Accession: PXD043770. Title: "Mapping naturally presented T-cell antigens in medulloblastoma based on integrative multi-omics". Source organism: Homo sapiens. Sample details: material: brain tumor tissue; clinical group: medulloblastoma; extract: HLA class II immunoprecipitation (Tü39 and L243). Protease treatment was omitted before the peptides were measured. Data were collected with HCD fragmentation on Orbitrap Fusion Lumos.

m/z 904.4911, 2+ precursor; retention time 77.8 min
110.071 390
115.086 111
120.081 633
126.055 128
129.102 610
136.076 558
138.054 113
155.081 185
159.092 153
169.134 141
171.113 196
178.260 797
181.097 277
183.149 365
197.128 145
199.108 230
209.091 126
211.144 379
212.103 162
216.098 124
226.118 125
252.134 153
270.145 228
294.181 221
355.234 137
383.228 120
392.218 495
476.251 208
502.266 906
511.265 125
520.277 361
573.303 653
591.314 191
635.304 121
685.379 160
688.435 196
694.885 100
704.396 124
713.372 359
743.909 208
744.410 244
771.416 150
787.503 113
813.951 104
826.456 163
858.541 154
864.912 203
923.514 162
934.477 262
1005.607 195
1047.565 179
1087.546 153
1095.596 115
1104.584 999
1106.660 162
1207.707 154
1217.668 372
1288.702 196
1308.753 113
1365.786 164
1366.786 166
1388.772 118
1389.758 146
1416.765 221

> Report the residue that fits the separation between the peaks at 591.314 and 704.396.
The residue mass of leucine or isoleucine (L/I) is 113.084, which matches the gap of 113.082.

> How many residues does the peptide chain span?
Its length is 16 residues.

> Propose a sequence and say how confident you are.
[Gln->pyro-Glu]-QPLPTAIGLYKNHPLY
Confidence: secure

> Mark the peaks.
- 392.218: y3+
- 771.416: y6+
- 934.477: y7+
- 1047.565: y8+
- 1104.584: y9+
- 1217.668: y10+
- 1288.702: y11+
- 1389.758: y12+
- 743.909: y13++
- 209.091: b2+
- 520.277: b5+
- 591.314: b6+
- 704.396: b7+
- 1416.765: b13+
- 813.951: b15++
- 511.265: y4-H2O+
- 1087.546: y9-NH3+
- 502.266: b5-H2O+
- 573.303: b6-H2O+
- 181.097: a2+
- 294.181: a3+
- 1388.772: a13+
- 171.113: internal IG
- 183.149: internal PL-CO
- 199.108: internal PT
- 211.144: internal PL
- 252.134: internal PTA-H2O
- 270.145: internal PTA
- 355.234: internal AIGL
- 383.228: internal LPTA
- 110.071: H immonium
- 136.076: Y immonium
- 744.410: y13++ 13C

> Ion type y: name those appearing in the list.
y3, y6, y7, y8, y9, y10, y11, y12 and y13.

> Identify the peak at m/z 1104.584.
Peak at m/z 1104.584, assigned y9+: the last 9 residues (GLYKNHPLY), charge 1+.